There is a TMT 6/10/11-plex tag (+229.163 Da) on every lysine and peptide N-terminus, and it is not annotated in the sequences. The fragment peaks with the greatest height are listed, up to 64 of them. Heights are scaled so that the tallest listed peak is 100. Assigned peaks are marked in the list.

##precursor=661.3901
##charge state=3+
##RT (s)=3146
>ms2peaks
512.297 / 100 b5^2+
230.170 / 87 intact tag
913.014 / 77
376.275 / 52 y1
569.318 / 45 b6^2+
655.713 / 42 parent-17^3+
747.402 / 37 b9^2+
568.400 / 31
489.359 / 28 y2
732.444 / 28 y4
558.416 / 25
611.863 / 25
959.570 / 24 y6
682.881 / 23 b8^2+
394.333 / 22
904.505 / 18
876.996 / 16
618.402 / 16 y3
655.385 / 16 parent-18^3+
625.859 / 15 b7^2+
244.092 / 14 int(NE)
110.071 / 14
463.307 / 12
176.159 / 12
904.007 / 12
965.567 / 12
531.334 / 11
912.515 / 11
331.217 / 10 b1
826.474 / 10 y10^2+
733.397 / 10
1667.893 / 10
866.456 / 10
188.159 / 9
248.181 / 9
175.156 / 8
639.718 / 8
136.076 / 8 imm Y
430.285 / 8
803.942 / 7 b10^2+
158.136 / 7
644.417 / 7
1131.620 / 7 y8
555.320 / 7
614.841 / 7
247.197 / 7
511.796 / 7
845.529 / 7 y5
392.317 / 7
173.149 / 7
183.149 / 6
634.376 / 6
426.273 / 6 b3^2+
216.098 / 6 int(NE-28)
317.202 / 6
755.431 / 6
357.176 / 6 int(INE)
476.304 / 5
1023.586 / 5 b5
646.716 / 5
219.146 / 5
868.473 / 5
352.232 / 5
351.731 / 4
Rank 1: TYKGDNINEIK
Conf.: 0.99
Molecular formula: C80[13C]12H151N18[15N]3O26 | Monoisotopic mass: 1981.1453 Da | Cleavages seen: 8 of 10 | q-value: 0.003 | Termini: one end was not made by the enzyme | Stretches of unproven order: Y2-K3, G4-D5

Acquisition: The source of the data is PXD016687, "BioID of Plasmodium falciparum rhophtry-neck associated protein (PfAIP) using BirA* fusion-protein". Taxonomy: Plasmodium falciparum. The study characterises the rhoptry protein ARO and its interacting protein AIP in Plasmodium falciparum and their role in red blood cell invasion. Proximity biotinylation (DiQ-BioID) was used: parasites expressing PfAIP-2xFKBP-GFP and a mCherry-FRB-BirA* ligase were split into rapalog-treated and untreated cultures, biotinylated proteins were enriched and compared by TMT labelling. Experimental condition: material: schizont-infected erythrocytes; genotype: PfAIP-2xFKBP-GFP with mCherry-FRB-BirA* ligase; extract: streptavidin enrichment of biotinylated proteins; method: TMT labelling, nanoLC-MS/MS Q Exactive Plus, positive DDA; mixed samples: rapalog-treated and untreated. The peptides result from digestion with trypsin.